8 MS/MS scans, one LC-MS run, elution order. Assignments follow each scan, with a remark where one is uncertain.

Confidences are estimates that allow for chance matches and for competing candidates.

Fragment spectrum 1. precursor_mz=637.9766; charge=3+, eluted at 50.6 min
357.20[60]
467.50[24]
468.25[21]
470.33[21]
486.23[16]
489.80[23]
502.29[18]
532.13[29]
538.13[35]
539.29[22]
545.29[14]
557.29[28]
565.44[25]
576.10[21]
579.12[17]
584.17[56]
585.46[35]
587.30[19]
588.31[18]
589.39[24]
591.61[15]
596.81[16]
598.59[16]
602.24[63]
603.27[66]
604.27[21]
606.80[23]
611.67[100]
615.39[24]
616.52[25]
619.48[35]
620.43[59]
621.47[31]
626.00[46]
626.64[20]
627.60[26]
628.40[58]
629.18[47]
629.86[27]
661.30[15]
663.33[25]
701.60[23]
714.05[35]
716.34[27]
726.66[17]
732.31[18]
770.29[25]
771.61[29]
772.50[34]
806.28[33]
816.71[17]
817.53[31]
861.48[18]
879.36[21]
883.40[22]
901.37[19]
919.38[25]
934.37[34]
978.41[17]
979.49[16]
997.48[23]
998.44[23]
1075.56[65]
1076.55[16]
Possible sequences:
1. TAEALTEYVN(+0.98)SEAATNVK: 95%
Marked peaks: y6 = 603.27, y13++ = 714.05, y9 = 934.37, y15++ = 806.28, y5 = 532.13, b7 = 716.34, y12++ = 663.33, y14++ = 770.29, b9++ = 489.80, b17++ = 883.40, y6 isotope = 604.27, b8 = 879.36, b6 = 587.30, y7 = 732.31, b9 = 978.41, b5 = 486.23

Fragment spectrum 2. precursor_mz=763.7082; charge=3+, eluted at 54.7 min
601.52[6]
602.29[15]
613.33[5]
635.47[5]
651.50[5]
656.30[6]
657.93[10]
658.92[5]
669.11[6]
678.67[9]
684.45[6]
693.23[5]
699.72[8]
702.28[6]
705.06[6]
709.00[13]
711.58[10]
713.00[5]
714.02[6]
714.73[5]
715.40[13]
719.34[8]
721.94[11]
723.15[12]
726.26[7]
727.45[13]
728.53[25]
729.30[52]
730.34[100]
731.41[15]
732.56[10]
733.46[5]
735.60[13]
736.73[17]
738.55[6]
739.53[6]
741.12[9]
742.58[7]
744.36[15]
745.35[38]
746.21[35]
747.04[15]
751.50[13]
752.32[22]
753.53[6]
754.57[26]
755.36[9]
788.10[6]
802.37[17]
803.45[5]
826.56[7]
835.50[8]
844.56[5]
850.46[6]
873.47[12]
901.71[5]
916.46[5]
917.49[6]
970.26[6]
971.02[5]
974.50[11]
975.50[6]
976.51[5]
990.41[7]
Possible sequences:
1. YNAGLSHTN(+0.98)QDLTASLNLNNK: 35%
2. YN(+0.98)AGLSHTNQDLTASLNLNNK: 35%
3. YNAGLSHTNQ(+0.98)DLTASLNLNNK: 10%
4. none of these: 20%
These differ only in where the modification sits.
Marked peaks (first sequence): y7 = 802.37, y5 = 602.29, b14++ = 744.36, b13++ = 709.00, y6 = 715.40, y8 = 873.47, y9 = 974.50, b7-NH3 = 726.26, y9 isotope = 975.50, y7 isotope = 803.45

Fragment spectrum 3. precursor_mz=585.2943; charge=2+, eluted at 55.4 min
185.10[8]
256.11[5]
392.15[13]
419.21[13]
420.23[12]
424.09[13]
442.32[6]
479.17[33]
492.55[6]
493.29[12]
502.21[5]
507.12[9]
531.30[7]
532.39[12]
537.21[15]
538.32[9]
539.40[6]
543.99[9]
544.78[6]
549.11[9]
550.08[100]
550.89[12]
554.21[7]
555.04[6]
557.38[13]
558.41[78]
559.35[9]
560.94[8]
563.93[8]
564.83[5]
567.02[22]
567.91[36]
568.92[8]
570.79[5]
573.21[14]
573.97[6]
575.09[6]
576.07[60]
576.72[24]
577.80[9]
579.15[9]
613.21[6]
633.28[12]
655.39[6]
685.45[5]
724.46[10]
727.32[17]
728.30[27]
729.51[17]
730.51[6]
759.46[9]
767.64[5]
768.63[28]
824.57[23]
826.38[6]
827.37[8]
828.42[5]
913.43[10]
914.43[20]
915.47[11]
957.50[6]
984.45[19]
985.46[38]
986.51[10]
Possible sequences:
1. ALASVDFN(+0.98)GFK: 95%
Marked peaks: y10++ = 550.08, precursor-H2O++ = 576.07, y9 = 985.46, y6 = 728.30, y8 = 914.43, b6 = 557.38, y9++ = 493.29, y8 isotope = 915.47, y9 isotope = 986.51, y7 = 827.37, b2 = 185.10, b5 = 442.32, y5 = 613.21, y7 isotope = 828.42, b3 = 256.11

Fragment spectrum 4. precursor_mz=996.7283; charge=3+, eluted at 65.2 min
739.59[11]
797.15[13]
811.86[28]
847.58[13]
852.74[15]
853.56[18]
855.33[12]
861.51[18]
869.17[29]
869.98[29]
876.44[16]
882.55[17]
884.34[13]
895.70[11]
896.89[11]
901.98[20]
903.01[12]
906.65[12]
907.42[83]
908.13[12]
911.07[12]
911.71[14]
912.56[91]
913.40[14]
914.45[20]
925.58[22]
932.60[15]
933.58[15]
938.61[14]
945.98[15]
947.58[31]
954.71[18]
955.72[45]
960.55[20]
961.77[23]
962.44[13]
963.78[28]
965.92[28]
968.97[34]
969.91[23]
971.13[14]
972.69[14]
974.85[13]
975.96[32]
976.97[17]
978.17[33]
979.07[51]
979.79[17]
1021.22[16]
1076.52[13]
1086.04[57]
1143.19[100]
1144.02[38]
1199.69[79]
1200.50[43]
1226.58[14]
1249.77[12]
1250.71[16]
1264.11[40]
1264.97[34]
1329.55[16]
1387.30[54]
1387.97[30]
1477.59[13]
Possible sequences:
1. LTDMELDEC(+57.02)EETTMHDVNMEEEMR at M+1: 90%
Marked peaks: y18++ = 1143.19, y19++ = 1199.69, y22++ = 1387.30, y20++ = 1264.11, b16++ = 975.96, b8 = 947.58, y13++ = 811.86, y14++ = 876.44, y21++ = 1329.55, y16++ = 1021.22

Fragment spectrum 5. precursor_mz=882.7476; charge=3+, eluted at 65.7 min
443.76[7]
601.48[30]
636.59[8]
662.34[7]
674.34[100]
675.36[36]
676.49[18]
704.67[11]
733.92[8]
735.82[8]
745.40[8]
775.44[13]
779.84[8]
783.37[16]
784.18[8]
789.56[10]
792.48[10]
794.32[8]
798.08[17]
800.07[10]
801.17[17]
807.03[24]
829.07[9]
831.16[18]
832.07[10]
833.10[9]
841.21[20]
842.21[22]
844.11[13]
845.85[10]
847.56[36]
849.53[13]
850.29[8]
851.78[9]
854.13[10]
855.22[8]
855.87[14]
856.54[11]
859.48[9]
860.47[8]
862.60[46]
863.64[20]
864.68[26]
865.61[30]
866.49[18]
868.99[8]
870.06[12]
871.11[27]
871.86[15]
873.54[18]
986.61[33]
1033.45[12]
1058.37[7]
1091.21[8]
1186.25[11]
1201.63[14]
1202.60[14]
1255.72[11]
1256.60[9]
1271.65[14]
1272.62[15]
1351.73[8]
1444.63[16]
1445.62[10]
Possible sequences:
1. WAVELHDASSSSSSPAFPDPPGFTR at M+1: 90%
Marked peaks: y6 = 674.34, y17++ = 862.60, y6 isotope = 675.36, b19++ = 986.61, y11++ = 601.48, b16++ = 807.03, b16-H2O++ = 798.08, b14 = 1444.63, y11 = 1201.63, y15++ = 775.44, y9 = 1033.45, b14 isotope = 1445.62, y7 = 789.56, y8++ = 443.76

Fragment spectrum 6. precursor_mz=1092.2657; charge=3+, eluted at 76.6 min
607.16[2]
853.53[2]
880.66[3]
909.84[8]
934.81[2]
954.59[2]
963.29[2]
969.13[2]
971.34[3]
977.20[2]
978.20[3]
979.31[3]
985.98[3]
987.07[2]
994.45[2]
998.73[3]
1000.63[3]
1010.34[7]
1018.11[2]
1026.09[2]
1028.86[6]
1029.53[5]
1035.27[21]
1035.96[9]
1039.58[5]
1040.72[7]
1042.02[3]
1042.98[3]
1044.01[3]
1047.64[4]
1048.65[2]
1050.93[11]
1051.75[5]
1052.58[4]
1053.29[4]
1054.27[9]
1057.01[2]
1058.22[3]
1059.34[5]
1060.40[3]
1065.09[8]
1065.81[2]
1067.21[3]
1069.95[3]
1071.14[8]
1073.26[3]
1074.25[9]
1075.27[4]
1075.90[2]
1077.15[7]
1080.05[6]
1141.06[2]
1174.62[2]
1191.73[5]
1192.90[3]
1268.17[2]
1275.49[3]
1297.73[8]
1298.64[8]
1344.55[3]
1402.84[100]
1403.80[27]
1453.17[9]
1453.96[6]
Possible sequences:
1. LGPTTPLPDLVTIHPPKEEDELRPPALVEV at M+2: 50%
2. none of these: 50%
Marked peaks: y26++ = 1453.17, y29+++ = 1054.27, y16++ = 909.84, y17++ = 978.20

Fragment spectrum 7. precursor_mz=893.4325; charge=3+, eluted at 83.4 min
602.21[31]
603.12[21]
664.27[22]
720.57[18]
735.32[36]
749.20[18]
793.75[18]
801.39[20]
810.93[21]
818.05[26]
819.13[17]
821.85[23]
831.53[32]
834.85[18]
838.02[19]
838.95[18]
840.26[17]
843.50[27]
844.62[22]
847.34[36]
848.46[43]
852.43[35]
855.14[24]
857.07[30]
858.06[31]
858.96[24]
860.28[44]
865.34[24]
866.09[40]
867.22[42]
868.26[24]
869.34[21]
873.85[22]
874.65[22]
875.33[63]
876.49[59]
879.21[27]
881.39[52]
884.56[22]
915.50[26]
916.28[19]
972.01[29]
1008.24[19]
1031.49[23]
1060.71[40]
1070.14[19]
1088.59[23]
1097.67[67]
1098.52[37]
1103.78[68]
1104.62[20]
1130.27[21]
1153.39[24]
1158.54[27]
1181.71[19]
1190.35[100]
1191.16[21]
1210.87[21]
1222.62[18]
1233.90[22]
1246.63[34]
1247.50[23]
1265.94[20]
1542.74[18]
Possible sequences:
1. DAADVSGDLSGLSDKELGVLADWESK at M+1: 99%
Marked peaks: y21++ = 1103.78, y7 = 848.46, b18++ = 866.09, y6 = 735.32, y11 = 1246.63, b18-H2O++ = 857.07, b20++ = 972.01, b23++ = 1158.54, b19++ = 915.50, y22++ = 1153.39, y19++ = 1031.49, y11 isotope = 1247.50, y5 = 664.27, y16++ = 873.85, y23++ = 1210.87, b25++ = 1265.94, b16-H2O = 1542.74, b24++ = 1222.62

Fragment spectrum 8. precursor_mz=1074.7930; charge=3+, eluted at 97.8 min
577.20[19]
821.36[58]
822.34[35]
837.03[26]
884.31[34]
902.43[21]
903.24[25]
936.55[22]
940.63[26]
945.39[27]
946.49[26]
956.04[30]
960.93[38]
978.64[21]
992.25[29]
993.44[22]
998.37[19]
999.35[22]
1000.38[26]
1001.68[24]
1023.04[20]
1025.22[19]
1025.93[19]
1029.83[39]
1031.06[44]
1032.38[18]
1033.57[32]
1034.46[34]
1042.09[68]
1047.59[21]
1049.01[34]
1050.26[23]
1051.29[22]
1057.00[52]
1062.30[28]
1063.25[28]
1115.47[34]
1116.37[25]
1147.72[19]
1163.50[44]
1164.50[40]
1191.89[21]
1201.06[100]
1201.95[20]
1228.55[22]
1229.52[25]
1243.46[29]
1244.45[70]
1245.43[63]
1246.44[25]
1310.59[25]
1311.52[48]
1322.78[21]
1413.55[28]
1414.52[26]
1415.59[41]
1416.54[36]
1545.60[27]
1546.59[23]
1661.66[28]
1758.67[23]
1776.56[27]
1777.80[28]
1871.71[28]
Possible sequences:
1. EGMGGGGMHDPFDIFQSFFGGGGN(+0.98)PFGGGGSSR at M+1: 80%
2. EGMGGGGMHDPFDIFQSFFGGGGNPFGGGGSSR at M+2: 5%
A deamidated peptide is hard to tell from a heavier isotope of the unmodified one.
Marked peaks (first sequence): b24++ = 1201.06, y9 = 821.36, y15 = 1311.52, b19++ = 1029.83, y9 isotope = 822.34, b20-H2O++ = 1049.01, b18++ = 956.04, y17 = 1545.60, y10 = 936.55, a11 = 998.37, y21++ = 1025.22, y7 = 577.20, y12-H2O = 1032.38

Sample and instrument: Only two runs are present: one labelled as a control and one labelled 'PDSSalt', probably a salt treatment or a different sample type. The peptides result from digestion with trypsin. The data were collected using CID fragmentation. Fragments were measured at unit resolution, so match them within 0.5 m/z.